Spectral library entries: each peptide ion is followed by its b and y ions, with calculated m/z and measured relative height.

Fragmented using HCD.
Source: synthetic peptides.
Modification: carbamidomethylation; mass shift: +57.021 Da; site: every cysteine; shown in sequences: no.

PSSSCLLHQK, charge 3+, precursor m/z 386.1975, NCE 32
```
> 147.113	42% (y1)
> 185.092	30% (b2)
> 206.619	13% (y3++)
> 263.161	4% (y4++)
> 272.124	12% (b3)
> 275.171	49% (y2)
> 359.156	14% (b4)
> 399.718	10% (y6++)
> 412.230	100% (y3)
> 443.234	14% (y7++)
> 486.750	12% (y8++)
> 519.187	24% (b5)
> 525.314	57% (y4)
> 530.266	6% (y9++)
> 632.271	6% (b6)
> 638.398	38% (y5)
> 798.429	24% (y6)
> 885.461	24% (y7)
> 972.493	3% (y8)
```

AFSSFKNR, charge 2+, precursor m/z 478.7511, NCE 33
```
> 175.119	13% (y1)
> 219.113	19% (b2)
> 282.666	4% (y4++)
> 289.162	8% (y2)
> 306.145	3% (b3)
> 326.182	8% (y5++)
> 369.698	25% (y6++)
> 417.257	15% (y3)
> 443.233	18% (y7++)
> 564.325	18% (y4)
> 651.357	32% (y5)
> 738.389	100% (y6)
> 885.458	5% (y7)
```

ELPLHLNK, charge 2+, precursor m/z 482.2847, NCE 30
```
> 147.113	7% (y1)
> 243.134	11% (b2)
> 256.153	3% (y4++)
> 261.156	11% (y2)
> 312.695	2% (y5++)
> 352.211	6% (b6++)
> 361.221	100% (y6++)
> 374.240	11% (y3)
> 417.763	5% (y7++)
> 511.299	34% (y4)
> 624.383	15% (y5)
> 703.414	5% (b6)
> 721.436	89% (y6)
> 817.457	1% (b7)
```

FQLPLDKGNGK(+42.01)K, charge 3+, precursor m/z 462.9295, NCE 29
```
> 147.113	12% (y1)
> 276.134	42% (b2)
> 317.218	2% (y2)
> 337.203	7% (y6++)
> 389.218	6% (b3)
> 451.259	4% (y8++)
> 486.271	2% (b4)
> 499.785	100% (y9++)
> 545.304	4% (y5)
> 556.327	42% (y10++)
> 673.399	9% (y6)
> 788.426	22% (y7)
> 901.510	15% (y8)
> 998.563	13% (y9)
```

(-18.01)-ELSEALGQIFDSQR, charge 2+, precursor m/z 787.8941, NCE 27
```
> 175.119	5% (y1)
> 225.123	1% (b2)
> 303.178	4% (y2)
> 312.155	9% (b3)
> 390.210	13% (y3)
> 441.198	30% (b4)
> 505.237	21% (y4)
> 512.235	79% (b5)
> 532.280	3% (y9++)
> 567.799	3% (y10++)
> 625.319	22% (b6)
> 632.320	1% (y11++)
> 652.305	44% (y5)
> 675.836	1% (y12++)
> 682.341	9% (b7)
> 765.389	33% (y6)
> 810.399	4% (b8)
> 893.448	15% (y7)
> 923.483	12% (b9)
> 950.469	100% (y8)
> 1063.553	30% (y9)
> 1134.590	10% (y10)
```